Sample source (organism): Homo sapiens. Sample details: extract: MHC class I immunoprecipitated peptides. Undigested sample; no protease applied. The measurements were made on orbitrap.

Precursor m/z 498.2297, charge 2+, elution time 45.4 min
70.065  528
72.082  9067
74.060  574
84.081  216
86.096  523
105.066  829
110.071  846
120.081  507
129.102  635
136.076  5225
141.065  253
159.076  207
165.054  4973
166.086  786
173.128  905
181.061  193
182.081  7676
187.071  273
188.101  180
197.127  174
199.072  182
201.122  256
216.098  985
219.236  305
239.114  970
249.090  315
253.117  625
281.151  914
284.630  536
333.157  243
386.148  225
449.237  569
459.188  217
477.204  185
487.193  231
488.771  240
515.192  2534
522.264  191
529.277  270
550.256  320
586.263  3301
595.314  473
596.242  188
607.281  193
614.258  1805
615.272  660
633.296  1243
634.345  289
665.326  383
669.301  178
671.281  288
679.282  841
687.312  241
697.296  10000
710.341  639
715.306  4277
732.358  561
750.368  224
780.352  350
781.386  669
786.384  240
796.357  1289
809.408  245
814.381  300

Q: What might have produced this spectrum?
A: HTM(ox)EVTVY (99%)

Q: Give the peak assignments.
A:
imm V	72.08
imm T	74.06
imm H	110.07
imm Y	136.08
int(VT-CO)	173.13
y1	182.08
int(VT)	201.12
b2	239.11
b4-H2O++	249.09
y2	281.15
b3	386.15
int(TM(ox)EV)	477.20
a4	487.19
b4	515.19
a5	586.26
b5-H2O	596.24
b5	614.26
a6	687.31
b6-H2O	697.30
b6	715.31
a7	786.38
b7-H2O	796.36
b7	814.38